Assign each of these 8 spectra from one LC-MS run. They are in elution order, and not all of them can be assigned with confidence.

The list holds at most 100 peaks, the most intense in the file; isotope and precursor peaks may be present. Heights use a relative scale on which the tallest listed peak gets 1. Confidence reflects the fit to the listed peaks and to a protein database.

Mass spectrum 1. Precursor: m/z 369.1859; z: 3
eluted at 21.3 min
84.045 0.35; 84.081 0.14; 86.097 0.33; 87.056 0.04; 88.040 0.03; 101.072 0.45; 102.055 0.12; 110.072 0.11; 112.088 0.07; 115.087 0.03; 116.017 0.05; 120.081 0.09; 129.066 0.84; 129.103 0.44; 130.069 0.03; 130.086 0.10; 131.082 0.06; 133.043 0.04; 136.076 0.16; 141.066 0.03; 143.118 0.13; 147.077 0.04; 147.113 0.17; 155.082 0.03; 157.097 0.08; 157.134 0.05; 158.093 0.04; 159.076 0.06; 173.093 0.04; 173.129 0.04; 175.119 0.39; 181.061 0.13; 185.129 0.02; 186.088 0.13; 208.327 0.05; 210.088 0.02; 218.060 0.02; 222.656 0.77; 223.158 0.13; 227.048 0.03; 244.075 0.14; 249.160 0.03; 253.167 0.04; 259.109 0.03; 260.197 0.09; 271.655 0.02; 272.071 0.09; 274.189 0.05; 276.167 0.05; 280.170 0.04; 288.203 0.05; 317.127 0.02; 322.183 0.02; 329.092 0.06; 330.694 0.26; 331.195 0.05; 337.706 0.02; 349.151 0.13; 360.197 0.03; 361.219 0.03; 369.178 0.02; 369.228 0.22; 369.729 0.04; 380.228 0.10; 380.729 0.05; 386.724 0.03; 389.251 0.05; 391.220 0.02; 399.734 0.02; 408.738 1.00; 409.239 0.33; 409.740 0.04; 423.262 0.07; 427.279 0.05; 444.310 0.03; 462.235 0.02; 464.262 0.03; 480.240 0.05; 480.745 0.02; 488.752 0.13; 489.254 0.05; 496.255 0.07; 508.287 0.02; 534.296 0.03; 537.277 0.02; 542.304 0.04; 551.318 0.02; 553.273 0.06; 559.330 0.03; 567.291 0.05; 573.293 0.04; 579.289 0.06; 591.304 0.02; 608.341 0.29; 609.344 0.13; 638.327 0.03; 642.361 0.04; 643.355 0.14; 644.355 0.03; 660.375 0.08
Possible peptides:
1. EC[Carbamidomethyl]GVTDVR[Methyl]R (80%)
2. other (20%)
Observed mass: 1104.536 Da
Annotated peaks: 84.045 = imm E-H2O; 88.040 = imm D; 102.055 = a1; 112.088 = imm R-NH3; 133.043 = imm C(cam); 158.093 = y1-NH3; 175.119 = y1; 222.656 = y3 2+; 223.158 = y3 2+ 13C; 271.655 = y4-NH3 2+; 272.071 = b2-H2O; 280.170 = y4 2+; 317.127 = internal-C[Carbamidomethyl]GV; 322.183 = y5-NH3 2+; 329.092 = b3-H2O; 330.694 = y5 2+; 331.195 = y5 2+ 13C; 380.228 = y6 2+; 380.729 = y6 2+ 13C; 399.734 = y7-H2O 2+; 408.738 = y7 2+; 409.239 = y7 2+ 13C; 409.740 = y7 2+ 13C2; 427.279 = y3-NH3; 444.310 = y3; 480.240 = y8-NH3 2+; 480.745 = y8-NH3 2+ 13C; 488.752 = y8 2+; 489.254 = y8 2+ 13C; 542.304 = y4-NH3; 553.273 = prec 2+; 559.330 = y4; 643.355 = y5-NH3; 644.355 = y5-NH3 13C; 660.375 = y5

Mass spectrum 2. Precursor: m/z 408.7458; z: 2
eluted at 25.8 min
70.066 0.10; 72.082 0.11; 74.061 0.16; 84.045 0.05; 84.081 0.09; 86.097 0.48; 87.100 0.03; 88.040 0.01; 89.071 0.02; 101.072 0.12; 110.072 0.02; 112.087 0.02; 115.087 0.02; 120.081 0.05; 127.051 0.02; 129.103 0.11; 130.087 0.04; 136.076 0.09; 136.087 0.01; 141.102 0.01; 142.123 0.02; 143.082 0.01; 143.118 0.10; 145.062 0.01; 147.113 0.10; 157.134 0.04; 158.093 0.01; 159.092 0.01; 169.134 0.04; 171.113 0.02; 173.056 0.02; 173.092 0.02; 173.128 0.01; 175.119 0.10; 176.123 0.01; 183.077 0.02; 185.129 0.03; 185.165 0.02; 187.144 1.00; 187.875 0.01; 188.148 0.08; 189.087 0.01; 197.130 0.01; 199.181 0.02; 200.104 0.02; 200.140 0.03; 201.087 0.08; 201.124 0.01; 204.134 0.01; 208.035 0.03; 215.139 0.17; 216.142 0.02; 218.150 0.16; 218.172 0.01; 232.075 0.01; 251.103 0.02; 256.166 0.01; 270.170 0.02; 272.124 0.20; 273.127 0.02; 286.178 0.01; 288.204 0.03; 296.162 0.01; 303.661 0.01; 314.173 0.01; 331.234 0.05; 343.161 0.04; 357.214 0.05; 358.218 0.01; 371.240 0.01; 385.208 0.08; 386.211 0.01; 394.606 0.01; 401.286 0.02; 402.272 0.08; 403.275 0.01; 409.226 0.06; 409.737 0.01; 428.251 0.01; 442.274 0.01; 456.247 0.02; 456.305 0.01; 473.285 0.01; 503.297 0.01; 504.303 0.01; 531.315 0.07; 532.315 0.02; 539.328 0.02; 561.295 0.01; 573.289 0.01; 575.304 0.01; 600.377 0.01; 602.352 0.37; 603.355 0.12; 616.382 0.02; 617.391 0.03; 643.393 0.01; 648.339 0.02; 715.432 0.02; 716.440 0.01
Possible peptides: unassigned
Observed mass: 815.477 Da

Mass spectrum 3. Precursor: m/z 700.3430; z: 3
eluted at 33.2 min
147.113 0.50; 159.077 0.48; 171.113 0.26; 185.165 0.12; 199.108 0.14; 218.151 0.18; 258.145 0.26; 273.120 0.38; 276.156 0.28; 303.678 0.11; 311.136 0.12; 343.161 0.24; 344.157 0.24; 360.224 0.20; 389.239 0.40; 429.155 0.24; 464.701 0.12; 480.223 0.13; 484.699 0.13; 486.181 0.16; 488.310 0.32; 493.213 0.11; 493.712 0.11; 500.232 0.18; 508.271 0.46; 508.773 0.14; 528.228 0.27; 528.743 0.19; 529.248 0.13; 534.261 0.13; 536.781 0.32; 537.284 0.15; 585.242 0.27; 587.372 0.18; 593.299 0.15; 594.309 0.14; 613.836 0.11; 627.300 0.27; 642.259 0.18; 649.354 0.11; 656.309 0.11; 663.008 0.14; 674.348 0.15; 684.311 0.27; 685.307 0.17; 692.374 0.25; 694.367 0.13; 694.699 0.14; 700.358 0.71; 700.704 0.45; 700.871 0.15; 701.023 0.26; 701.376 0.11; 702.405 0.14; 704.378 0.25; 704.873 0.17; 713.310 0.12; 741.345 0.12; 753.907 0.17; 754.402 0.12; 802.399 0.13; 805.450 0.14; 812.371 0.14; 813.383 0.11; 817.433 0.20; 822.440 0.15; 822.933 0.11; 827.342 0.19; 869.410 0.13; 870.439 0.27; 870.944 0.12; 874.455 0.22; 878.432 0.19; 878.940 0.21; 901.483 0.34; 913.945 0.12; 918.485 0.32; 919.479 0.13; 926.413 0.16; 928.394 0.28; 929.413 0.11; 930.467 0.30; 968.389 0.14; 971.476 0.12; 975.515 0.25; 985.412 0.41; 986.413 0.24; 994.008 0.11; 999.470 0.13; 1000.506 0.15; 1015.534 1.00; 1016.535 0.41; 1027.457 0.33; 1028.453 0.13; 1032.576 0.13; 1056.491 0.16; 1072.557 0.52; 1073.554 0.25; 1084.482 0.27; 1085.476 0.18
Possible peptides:
1. TGNAGFH[Carbamidomethyl]QDVPTDDVVIEK (45%)
2. TGNAGFHQD[Carbamidomethyl]VPTDDVVIEK (30%)
3. other (25%)
Observed mass: 2098.007 Da
Annotated peaks, taking the likeliest candidate: 147.113 = y1; 159.077 = b2; 258.145 = y2-H2O; 273.120 = b3; 276.156 = y2; 343.161 = internal-QDV; 344.157 = b4; 389.239 = y3; 484.699 = b9-NH3 2+; 488.310 = y4; 493.213 = b9 2+; 493.712 = b9 2+ 13C; 508.271 = y9 2+; 508.773 = y9 2+ 13C; 528.228 = internal-PTDDV; 585.242 = internal-FH[Carbamidomethyl]QD; 587.372 = y5; 627.300 = internal-PTDDVV; 702.405 = y6; 817.433 = y7; 878.432 = y15 2+; 878.940 = y15 2+ 13C; 913.945 = y16 2+; 918.485 = y8; 968.389 = b9-NH3; 985.412 = b9; 986.413 = b9 13C; 999.470 = y18 2+; 1015.534 = y9; 1016.535 = y9 13C; 1056.491 = a10; 1084.482 = b10; 1085.476 = b10 13C

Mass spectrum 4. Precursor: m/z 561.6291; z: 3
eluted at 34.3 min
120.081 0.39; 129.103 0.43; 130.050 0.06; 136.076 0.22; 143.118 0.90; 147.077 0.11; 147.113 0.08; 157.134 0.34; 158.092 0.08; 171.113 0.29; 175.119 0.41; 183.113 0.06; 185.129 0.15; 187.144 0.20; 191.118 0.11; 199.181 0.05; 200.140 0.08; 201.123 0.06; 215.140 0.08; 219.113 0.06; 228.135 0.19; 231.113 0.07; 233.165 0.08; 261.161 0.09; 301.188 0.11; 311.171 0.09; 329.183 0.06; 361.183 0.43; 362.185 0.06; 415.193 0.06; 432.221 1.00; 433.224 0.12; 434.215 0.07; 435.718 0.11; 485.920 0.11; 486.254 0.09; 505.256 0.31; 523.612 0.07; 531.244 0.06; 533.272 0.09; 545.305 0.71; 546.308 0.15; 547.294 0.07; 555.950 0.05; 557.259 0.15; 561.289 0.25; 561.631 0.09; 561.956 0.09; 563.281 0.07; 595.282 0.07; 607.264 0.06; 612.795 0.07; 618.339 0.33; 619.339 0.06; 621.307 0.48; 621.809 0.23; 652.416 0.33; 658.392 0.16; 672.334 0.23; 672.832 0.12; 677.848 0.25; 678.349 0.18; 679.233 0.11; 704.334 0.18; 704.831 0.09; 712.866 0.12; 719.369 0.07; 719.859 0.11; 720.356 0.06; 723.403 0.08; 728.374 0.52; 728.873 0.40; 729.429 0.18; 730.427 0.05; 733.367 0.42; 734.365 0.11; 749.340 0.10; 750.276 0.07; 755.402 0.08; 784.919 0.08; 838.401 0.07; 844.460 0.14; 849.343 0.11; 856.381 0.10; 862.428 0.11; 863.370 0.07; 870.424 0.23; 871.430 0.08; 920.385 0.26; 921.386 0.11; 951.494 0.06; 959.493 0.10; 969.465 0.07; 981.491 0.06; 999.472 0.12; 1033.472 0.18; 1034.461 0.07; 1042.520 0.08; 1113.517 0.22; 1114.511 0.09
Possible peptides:
1. [Carbamyl]-AITLKNEHDIAQMR (85%)
2. other (15%)
Mods: carbamylation on the N-terminus | Precursor mass error: +5.0 ppm | Cleavages seen: 12 of 13 | Observed mass: 1681.865 Da
Annotated peaks: 158.092 = y1-NH3; 175.119 = y1; 200.140 = a2; 228.135 = b2; 301.188 = a3; 311.171 = b3-H2O; 329.183 = b3; 434.215 = y3; 435.718 = y7 2+; 485.920 = y12 3+; 486.254 = y12 3+ 13C; 505.256 = y4; 523.612 = y13 3+; 533.272 = b9 2+; 555.950 = prec-NH3 3+; 557.259 = y9 2+; 561.631 = prec 3+; 612.795 = y10-NH3 2+; 618.339 = y5; 619.339 = y5 13C; 621.307 = y10 2+; 621.809 = y10 2+ 13C; 677.848 = y11 2+; 678.349 = y11 2+ 13C; 719.369 = y12-H2O 2+; 719.859 = y12-NH3 2+; 720.356 = y12-NH3 2+ 13C; 728.374 = y12 2+; 728.873 = y12 2+ 13C; 733.367 = y6; 734.365 = y6 13C; 784.919 = y13 2+; 870.424 = y7; 871.430 = y7 13C; 999.472 = y8; 1113.517 = y9; 1114.511 = y9 13C

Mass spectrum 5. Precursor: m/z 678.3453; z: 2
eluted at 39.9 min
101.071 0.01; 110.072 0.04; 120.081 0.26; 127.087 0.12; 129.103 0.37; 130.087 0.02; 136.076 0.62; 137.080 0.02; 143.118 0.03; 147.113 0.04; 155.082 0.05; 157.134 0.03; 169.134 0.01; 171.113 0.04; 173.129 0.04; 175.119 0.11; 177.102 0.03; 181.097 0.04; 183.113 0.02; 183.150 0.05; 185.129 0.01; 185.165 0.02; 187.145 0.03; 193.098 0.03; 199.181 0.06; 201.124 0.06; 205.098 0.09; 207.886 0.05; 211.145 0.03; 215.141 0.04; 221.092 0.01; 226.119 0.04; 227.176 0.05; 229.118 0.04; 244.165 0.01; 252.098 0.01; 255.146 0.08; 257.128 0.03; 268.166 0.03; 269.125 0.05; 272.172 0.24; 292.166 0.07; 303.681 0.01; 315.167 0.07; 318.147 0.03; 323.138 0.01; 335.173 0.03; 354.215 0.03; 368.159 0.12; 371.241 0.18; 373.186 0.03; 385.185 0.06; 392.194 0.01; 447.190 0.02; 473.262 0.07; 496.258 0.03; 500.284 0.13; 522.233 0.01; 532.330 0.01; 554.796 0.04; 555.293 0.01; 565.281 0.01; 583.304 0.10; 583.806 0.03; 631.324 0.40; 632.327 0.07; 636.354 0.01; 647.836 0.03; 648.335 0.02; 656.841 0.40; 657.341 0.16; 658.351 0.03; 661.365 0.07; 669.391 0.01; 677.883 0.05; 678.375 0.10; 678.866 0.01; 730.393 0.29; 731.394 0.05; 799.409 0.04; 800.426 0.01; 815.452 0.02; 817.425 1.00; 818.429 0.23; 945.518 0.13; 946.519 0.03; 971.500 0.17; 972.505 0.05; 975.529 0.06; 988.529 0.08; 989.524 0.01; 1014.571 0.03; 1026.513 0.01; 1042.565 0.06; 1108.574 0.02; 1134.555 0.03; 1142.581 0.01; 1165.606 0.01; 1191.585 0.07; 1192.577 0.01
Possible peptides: no reliable match
Observed mass: 1354.676 Da

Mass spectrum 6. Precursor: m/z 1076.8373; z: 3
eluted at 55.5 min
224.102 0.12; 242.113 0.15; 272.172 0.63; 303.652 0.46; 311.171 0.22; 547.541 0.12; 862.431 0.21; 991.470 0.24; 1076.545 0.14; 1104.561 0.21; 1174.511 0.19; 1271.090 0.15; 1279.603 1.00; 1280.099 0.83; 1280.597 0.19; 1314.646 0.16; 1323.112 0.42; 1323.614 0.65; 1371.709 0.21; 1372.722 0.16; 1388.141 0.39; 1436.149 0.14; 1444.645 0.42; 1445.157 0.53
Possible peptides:
1. GSPVNESPLGLFDYDEDGPILEEQYGIPR and a sodium ion in place of a proton (+21.982 Da), position not fixed by the fragments (40%)
2. other (60%)
Observed mass: 3227.490 Da
Annotated peaks: 224.102 = b3-H2O; 242.113 = b3; 272.172 = y2; 311.171 = internal-PVN; 862.431 = y7; 991.470 = y8; 1104.561 = y9; 1174.511 = y20 2+; 1271.090 = y22-NH3 2+; 1279.603 = y22 2+; 1280.099 = y22 2+ 13C; 1280.597 = y22 2+ 13C2; 1323.112 = y23 2+; 1323.614 = y23 2+ 13C; 1371.709 = y12; 1372.722 = y12 13C; 1436.149 = y25-NH3 2+; 1444.645 = y25 2+; 1445.157 = y25 2+ 13C

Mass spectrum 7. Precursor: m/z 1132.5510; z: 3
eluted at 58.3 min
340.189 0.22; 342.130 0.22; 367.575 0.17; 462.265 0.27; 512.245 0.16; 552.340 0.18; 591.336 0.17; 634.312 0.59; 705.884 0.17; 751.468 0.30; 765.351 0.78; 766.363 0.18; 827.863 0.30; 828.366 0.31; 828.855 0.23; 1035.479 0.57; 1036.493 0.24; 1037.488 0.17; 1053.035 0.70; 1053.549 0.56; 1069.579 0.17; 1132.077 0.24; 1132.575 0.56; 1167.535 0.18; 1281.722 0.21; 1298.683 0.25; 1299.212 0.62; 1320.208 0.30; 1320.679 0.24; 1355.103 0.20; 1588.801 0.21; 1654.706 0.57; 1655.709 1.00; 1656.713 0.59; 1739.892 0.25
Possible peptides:
1. AKPVLLEPMMAVEVETPEDFMGNVMGDLSSR selected as M+3 (60%)
2. other (40%)
Observed mass: 3394.631 Da (M+3 peak)
Annotated peaks: 342.130 = internal-PED; 462.265 = y4; 552.340 = internal-PVLLE; 634.312 = y6; 751.468 = b7; 765.351 = y7; 827.863 = y15 2+; 828.366 = y15 2+ 13C; 1035.479 = y10; 1654.706 = y15; 1655.709 = y15 13C; 1656.713 = y15 13C2

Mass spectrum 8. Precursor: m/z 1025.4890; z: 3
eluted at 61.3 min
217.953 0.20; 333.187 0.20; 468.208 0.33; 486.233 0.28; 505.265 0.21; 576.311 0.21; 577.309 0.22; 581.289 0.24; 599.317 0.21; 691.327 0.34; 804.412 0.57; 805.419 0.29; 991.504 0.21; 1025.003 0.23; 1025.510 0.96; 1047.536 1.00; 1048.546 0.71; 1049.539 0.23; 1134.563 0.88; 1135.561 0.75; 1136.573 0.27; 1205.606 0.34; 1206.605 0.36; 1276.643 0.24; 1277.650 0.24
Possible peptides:
1. WAEVLSADAYAAFEEAAAASGSVLDAATGTR selected as M+3 (90%)
Mods: none | Cleavages seen: 11 of 30 | Observed mass: 3073.445 Da (M+3 peak)
Annotated peaks: 333.187 = y3; 486.233 = b4; 505.265 = y5; 576.311 = y6; 577.309 = y6 13C; 599.317 = b5; 691.327 = y7; 804.412 = y8; 805.419 = y8 13C; 1047.536 = y11; 1048.546 = y11 13C; 1134.563 = y12; 1135.561 = y12 13C; 1136.573 = y12 13C2; 1205.606 = y13; 1206.605 = y13 13C; 1276.643 = y14; 1277.650 = y14 13C

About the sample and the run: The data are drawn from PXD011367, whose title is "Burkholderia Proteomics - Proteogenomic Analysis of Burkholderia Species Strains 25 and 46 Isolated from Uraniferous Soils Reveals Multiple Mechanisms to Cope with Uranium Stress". Organism of origin: Burkholderia sp. H5.7(2011). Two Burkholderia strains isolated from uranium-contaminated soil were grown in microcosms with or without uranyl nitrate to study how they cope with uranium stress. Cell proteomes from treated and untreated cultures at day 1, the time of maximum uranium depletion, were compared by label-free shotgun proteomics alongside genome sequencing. Recorded for this sample: strain: SRS-46; genome: SAMN08567954; material: cells; treatment: untreated (no uranium); dose: 0 µM uranium; time: 1 day; medium: 4 M medium with 0.04% yeast extract. Proteins were digested with trypsin. The mass spectrometer used for acquisition was Q Exactive.